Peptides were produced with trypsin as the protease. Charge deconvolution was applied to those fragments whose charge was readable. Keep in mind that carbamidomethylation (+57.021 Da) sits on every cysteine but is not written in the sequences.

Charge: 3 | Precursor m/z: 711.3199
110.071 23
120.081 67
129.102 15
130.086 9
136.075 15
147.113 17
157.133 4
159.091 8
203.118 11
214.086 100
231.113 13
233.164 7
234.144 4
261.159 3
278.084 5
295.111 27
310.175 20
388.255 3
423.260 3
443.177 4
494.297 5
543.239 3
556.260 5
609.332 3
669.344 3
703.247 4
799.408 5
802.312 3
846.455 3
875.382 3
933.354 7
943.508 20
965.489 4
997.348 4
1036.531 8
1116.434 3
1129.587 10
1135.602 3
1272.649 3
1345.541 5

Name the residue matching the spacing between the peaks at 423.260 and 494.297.
The gap equals 71.037 and corresponds to alanine (A), which has a residue mass of 71.037.

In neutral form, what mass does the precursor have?
The expression (m/z − 1.00728) × 3 evaluates to 2130.938 Da.

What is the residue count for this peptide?
It contains 17 residues.

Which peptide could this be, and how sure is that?
FM[+15.9949]ECFEHVANEIDAIYK
Confidence: very high, 99%

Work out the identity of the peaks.
mz,ion
147.113,y1
310.175,y2
423.260,y3
494.297,y4
965.489,y8
1036.531,y9
1135.602,y10
1272.649,y11
295.111,b2
997.348,b7
129.102,y1-H2O
130.086,y1-NH3
231.113,b2-CH4SO
933.354,b7-CH4SO
110.071,imm H
120.081,imm F
136.075,imm Y

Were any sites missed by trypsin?
The peptide contains none.

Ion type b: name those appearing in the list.
b2 and b7.